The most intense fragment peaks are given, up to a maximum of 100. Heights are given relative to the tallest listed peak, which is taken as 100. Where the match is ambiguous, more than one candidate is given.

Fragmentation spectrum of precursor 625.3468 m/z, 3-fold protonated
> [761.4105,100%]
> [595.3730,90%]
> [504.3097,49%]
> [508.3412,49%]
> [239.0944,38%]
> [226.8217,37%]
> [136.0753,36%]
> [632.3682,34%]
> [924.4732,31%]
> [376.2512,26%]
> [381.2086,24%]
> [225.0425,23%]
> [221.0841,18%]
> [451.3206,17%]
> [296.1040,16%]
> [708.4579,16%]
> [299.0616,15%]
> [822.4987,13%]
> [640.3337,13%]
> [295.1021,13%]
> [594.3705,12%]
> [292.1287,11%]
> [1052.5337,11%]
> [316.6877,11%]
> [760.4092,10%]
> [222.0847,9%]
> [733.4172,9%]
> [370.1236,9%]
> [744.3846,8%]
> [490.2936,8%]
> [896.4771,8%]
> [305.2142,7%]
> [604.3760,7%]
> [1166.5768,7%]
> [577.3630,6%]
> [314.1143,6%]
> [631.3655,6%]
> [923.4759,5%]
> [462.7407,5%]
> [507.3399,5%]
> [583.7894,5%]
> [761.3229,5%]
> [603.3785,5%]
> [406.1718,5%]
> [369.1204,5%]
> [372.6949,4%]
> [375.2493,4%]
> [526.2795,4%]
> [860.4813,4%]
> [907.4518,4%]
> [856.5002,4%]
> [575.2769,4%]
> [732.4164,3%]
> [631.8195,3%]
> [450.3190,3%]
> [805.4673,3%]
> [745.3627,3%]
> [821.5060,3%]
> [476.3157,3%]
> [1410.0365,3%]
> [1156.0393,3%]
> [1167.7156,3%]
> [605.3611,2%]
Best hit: [TMTpro]-AQQEYQNLSGK[TMTpro]
How sure: secure, 99%
Modified residues: a TMTpro tag on the N-terminus and a TMTpro tag on K11
Error: -0.3 ppm
Bonds covered: 10 of 10
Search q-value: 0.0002
Taxon: Bdellovibrio bacteriovorus
Observed mass: 1873.019 Da
Order not shown by the fragments: none
Annotation:
136.08: Imm-Y
292.13: internal-YQ
305.21: tag ion
376.25: b1
406.17: internal-YQN
451.32: y1
476.32: a2
504.31: b2
508.34: y2
577.36: y3-H2O
595.37: y3
604.38: a3
632.37: b3
708.46: y4
733.42: a4
744.38: b4-NH3
761.41: b4
805.47: y5-NH3
822.50: y5
896.48: a5
907.45: b5-NH3
924.47: b5
1052.53: b6
1166.58: b7

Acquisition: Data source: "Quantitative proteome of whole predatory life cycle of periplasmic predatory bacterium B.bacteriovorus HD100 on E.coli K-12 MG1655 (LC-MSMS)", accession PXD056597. Biological source: Bdellovibrio bacteriovorus HD100. Cleavage enzyme: trypsin. Data acquired on Orbitrap Fusion Lumos.